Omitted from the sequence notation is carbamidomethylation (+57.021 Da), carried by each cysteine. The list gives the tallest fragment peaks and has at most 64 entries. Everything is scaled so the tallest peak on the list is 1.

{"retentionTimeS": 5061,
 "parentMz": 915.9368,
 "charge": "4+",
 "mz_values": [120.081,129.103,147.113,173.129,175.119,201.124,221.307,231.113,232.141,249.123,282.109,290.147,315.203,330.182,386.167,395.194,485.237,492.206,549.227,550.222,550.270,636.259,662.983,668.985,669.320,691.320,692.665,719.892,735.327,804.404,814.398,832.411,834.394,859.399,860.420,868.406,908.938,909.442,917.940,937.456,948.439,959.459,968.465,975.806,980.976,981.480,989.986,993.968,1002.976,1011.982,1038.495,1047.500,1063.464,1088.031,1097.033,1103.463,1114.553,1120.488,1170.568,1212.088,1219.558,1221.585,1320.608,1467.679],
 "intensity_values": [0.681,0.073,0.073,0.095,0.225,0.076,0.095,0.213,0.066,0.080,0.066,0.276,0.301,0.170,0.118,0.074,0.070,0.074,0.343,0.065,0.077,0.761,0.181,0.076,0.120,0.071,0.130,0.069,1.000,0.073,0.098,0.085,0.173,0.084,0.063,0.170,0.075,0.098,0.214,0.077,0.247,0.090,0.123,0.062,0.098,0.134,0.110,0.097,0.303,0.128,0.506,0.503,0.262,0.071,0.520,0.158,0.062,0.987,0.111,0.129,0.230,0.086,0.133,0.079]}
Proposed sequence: DPSIHSVNVFQGHTDTVTSAVFTVGDNVVSGSDDR with an M+1 precursor
Reliability: 0.90
Not ruled out: none
Monoisotopic mass: 3658.7136 Da
From protein: WD repeat-containing protein 37 (WDR37, Q9Y2I8)
Organism: Homo sapiens
Observed mass: 3659.718 Da (M+1 peak)
Assigned peaks:
Imm-F 120.08
SI-CO internal 173.13
y1 175.12
SI internal 201.12
FT-H2O internal 231.11
FT internal 249.12
b3-H2O 282.11
y2 290.15
VGDN internal 386.17
b4-H2O 395.19
y4 492.21
y5 549.23
y6 636.26
y7 735.33
b23³⁺ 814.40
y8 834.39
b16-H2O²⁺ 859.40
b16²⁺ 868.41
b17-H2O²⁺ 908.94
b17-H2O²⁺ isotope 909.44
b17²⁺ 917.94
y9 948.44
b18-H2O²⁺ 959.46
b18²⁺ 968.47
b28³⁺ 975.81
b19-H2O²⁺ 1002.98
b19²⁺ 1011.98
b20-H2O²⁺ 1038.50
b20²⁺ 1047.50
y10 1063.46
b21-H2O²⁺ 1088.03
b21²⁺ 1097.03
y11-NH3 1103.46
y11 1120.49
b22²⁺ 1170.57
b23-H2O²⁺ 1212.09
y12 1219.56
y13 1320.61
y14 1467.68

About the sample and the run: Sample species: Homo sapiens. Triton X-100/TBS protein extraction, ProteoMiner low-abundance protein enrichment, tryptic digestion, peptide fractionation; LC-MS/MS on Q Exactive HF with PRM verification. Enzymatic digestion was performed using trypsin. Method used for fragmentation: HCD.